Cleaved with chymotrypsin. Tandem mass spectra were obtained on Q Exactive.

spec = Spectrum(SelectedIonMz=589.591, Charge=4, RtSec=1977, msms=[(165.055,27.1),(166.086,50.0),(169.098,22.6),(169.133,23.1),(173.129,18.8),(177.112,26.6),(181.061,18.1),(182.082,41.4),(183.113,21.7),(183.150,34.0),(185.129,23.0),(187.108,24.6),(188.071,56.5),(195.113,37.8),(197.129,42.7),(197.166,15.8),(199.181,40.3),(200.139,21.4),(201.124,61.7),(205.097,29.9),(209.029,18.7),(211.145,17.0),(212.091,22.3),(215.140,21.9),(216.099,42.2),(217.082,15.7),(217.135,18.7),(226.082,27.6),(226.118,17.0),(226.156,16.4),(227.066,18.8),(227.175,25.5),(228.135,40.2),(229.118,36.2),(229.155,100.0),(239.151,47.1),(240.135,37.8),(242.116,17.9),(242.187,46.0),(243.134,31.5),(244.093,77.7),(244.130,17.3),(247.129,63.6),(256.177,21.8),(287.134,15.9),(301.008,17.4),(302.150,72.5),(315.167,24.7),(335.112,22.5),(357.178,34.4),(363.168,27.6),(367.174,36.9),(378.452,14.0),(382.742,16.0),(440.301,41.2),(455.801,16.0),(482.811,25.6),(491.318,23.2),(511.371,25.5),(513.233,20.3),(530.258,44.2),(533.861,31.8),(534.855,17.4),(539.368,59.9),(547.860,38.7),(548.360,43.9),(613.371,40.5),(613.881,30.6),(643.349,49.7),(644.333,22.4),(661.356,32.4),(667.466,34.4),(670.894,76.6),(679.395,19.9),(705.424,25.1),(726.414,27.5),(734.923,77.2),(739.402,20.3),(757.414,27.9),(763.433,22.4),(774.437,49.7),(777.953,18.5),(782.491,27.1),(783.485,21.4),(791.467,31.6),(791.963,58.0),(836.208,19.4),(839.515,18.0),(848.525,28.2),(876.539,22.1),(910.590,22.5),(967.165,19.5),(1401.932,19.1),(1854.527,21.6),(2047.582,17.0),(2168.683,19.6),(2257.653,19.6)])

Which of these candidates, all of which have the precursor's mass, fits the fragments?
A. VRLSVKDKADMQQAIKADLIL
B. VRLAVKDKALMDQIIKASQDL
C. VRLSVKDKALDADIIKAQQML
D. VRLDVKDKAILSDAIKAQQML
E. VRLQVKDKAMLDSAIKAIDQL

B, namely VRLAVKDKALMDQIIKASQDL. The number of matched b and y ions is 1 for A, 15 for B, 2 for C, 1 for D and 2 for E.

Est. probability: 99%
Peaks accounted for:
m/z 229.118: y2-H2O
m/z 239.151: b2-NH3
m/z 247.129: y2
m/z 256.177: b2
m/z 315.167: DKA internal
m/z 357.178: y3-H2O
m/z 382.742: b7-H2O++
m/z 440.301: b4
m/z 455.801: b8++
m/z 491.318: b9++
m/z 511.371: a5
m/z 539.368: b5
m/z 547.860: b10++
m/z 548.360: b10++ M+1
m/z 643.349: y6-H2O
m/z 644.333: y6-NH3
m/z 661.356: y6
m/z 667.466: b6
m/z 670.894: b12++
m/z 726.414: b13-NH3++
m/z 734.923: b13++
m/z 757.414: y7-NH3
m/z 774.437: y7
m/z 782.491: b7
m/z 791.467: b14++
m/z 791.963: b14++ M+1
m/z 910.590: b8